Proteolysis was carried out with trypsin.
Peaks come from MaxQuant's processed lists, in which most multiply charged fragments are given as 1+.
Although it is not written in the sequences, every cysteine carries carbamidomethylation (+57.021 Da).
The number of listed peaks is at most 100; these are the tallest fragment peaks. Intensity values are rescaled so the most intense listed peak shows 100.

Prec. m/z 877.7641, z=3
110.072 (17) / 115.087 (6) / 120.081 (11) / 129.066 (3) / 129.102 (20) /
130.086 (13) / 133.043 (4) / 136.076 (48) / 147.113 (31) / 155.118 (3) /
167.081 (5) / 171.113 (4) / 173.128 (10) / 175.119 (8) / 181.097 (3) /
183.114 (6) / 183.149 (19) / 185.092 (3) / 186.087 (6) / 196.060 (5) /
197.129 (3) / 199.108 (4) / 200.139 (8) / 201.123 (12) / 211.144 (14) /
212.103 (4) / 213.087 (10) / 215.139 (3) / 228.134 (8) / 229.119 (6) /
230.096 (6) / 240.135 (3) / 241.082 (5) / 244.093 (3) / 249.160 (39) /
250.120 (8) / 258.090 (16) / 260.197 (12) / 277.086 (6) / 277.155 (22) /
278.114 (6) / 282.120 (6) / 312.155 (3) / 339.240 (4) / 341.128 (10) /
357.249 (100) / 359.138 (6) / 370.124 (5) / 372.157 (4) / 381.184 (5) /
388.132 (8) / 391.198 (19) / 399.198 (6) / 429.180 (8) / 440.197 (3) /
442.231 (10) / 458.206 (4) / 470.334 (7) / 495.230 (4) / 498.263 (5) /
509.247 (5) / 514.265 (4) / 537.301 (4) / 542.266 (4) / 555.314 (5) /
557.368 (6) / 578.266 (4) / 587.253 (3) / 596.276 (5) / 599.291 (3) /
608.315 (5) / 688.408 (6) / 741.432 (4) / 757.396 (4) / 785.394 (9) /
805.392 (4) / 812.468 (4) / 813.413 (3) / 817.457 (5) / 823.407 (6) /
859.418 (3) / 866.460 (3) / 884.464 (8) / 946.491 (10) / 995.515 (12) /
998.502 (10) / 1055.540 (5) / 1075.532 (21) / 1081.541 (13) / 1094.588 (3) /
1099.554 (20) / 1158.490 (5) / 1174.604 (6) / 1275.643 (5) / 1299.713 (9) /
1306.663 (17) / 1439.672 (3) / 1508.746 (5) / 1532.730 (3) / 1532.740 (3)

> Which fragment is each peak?
110.072,immonium H
129.102,y1-H2O
130.086,y1-NH3
133.043,immonium C(cam)
136.076,immonium Y
147.113,y1
171.113,int. TP-CO
173.128,int. IS-CO
181.097,int. TP-H2O
183.114,int. IS-H2O
183.149,int. IP-CO
199.108,int. TP
200.139,int. NI-CO
201.123,int. IS
211.144,int. IP
228.134,int. NI
229.119,int. VE
230.096,int. PC-CO
249.160,a2
250.120,int. YN-CO
258.090,int. PC
260.197,y2
277.155,b2
278.114,int. YN
282.120,int. SGH
339.240,y3-H2O
341.128,int. TPC-H2O
357.249,y3
359.138,int. TPC
370.124,int. EEE-H2O
388.132,int. EEE
391.198,b3
458.206,int. PCTV
470.334,y4
557.368,y5
587.253,int. PCTVE
688.408,y6
757.396,a7
785.394,b7
866.460,b8-H2O
884.464,b8
946.491,y8
998.502,b9
1075.532,y9
1081.541,b10-H2O
1099.554,b10
1174.604,y10
1275.643,y11
1439.672,b13-H2O
1532.730,y13

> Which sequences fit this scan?
LYNISGHVNTPCTVEEEMSIPLK - 99%

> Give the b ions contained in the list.
b2, b3, b7, b8, b9 and b10.

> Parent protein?
NADH dehydrogenase [ubiquinone] flavoprotein 1, mitochondrial (LOC118281852, A0A9R0DRT6, Spodoptera frugiperda), residues 291 to 313 (not unique: other genes encoding it, 2).

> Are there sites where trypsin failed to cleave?
Missed cleavages: none.

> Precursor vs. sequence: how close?
The theoretical value, m/z 877.7646, yields a relative error of -0.6 ppm.